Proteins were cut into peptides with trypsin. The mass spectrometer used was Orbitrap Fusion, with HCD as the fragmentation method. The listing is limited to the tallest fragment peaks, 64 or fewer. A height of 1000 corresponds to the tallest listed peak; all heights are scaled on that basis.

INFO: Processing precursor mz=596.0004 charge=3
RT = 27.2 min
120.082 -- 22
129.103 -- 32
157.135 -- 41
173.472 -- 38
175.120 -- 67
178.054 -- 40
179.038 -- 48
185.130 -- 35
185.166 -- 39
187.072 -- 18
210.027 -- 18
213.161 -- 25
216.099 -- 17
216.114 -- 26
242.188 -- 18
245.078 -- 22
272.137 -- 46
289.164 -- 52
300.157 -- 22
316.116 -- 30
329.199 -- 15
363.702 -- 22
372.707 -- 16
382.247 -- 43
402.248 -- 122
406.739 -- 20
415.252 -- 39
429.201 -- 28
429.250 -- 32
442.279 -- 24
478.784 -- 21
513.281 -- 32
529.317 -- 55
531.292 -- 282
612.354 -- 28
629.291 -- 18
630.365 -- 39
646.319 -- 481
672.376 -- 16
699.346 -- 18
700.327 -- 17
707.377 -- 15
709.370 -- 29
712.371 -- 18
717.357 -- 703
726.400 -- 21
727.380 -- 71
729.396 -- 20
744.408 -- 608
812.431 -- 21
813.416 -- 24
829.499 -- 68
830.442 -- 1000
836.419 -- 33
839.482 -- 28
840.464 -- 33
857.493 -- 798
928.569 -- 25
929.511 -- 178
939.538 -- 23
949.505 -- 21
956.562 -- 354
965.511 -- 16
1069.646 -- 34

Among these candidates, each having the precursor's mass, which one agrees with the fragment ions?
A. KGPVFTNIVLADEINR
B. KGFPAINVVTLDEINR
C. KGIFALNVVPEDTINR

Candidate A, KGPVFTNIVLADEINR. b and y ions matched to peaks: 18 for A, 5 for B and 4 for C.

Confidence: near certain
Marked peaks: 830.442 y(7); 857.493 b(8); 717.357 y(6); 744.408 b(7); 646.319 y(5); 956.562 b(9); 531.292 y(4); 929.511 y(8); 402.248 y(3); 727.380 b(7)-NH3; 829.499 a(8); 175.120 y(1); 529.317 b(5); 289.164 y(2); 272.137 y(2)-NH3; 382.247 b(4); 157.135 int. LA-CO; 185.166 int. IV-CO; 630.365 b(6); 185.130 int. LA; 1069.646 b(10); 840.464 b(8)-NH3; 429.250 b(8)^2; 513.281 y(4)-H2O; 316.116 int. ADE; 612.354 b(6)-H2O; 429.201 int. LADE; 839.482 b(8)-H2O; 213.161 int. IV; 928.569 a(9); 813.416 y(7)-NH3; 939.538 b(9)-NH3; 120.082 immonium F; 245.078 int. DE; 363.702 b(7)-H2O^2; 300.157 int. LAD; 812.431 y(7)-H2O; 726.400 b(7)-H2O; 478.784 b(9)^2; 187.072 int. AD; 629.291 y(5)-NH3; 699.346 y(6)-H2O; 700.327 y(6)-NH3; 216.099 int. TN; 372.707 b(7)^2; 672.376 int. PVFTNI